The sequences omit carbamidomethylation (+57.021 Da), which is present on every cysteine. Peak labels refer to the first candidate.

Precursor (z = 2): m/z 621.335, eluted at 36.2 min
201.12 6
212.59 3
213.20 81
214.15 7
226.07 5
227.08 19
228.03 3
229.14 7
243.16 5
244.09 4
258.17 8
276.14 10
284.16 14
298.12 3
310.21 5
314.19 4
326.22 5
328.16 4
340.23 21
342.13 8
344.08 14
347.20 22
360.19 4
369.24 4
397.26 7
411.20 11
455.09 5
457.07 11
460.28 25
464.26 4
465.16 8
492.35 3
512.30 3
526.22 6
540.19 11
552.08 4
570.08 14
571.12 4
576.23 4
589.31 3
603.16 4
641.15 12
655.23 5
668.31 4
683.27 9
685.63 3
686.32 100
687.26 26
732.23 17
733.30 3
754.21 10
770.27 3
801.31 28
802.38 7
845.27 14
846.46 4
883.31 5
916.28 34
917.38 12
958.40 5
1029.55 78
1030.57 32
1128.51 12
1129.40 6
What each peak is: 276.14: y2 +EK | 347.20: y3 +A | 460.28: y4 +L | 589.31: y5 +E | 686.32: y6 +P | 801.31: y7 +D | 916.28: y8 +D | 1029.55: y9 +L | 1128.51: y10 +V | 213.20: b2 +IV | 326.22: b3 +L | 258.17: y2-H2O | 668.31: y6-H2O | 687.26: y6 isotope | 802.38: y7 isotope | 917.38: y8 isotope | 1030.57: y9 isotope | 1129.40: y10 isotope
Sequences that fit: {"IVLDDPELAEK": "99%"}
PTMs: none; Chemical formula: C55H92N12O20; Theoretical neutral mass: 1240.6551 Da; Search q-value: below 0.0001; Organism: Bacillus subtilis; Precursor neutral mass: 1240.655 Da; Order taken from the database: E10-K11

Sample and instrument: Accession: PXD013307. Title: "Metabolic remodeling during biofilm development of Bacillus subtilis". Species sampled: Bacillus subtilis subsp. subtilis NCIB 3610 = ATCC 6051 = DSM 10. Experimental condition: strain: NCIB 3610; material: pellicle biofilm cells; time: 28 h. The sample was digested using trypsin. Fragmentation was carried out by HCD. Fragment tolerance: 0.5 m/z.